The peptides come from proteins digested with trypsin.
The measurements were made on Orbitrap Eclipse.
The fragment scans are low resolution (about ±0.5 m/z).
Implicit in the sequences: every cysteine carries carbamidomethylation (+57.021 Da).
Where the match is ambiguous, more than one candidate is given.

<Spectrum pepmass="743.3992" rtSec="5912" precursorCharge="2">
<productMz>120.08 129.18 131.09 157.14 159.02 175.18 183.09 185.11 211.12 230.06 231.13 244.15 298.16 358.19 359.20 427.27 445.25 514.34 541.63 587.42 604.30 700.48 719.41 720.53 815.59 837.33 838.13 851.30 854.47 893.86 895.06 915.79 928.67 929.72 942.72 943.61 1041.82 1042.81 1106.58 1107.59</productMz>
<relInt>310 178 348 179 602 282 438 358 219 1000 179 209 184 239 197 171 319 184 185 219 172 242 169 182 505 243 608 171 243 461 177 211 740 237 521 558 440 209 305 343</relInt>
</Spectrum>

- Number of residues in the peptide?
  13 residues in total.

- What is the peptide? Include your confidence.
  SNNEIIDLLEAVR (confidence 0.99)

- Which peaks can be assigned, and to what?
  m/z 928.67: y8
m/z 815.59: y7
m/z 1041.82: y9
m/z 185.11: b2-NH3
m/z 445.25: b4
m/z 175.18: y1
m/z 700.48: y6
m/z 929.72: y8 M+1
m/z 587.42: y5
m/z 1042.81: y9 M+1
m/z 298.16: b3-H2O
m/z 157.14: y1-H2O
m/z 427.27: b4-H2O

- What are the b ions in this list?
  b4.

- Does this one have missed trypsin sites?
  None were missed.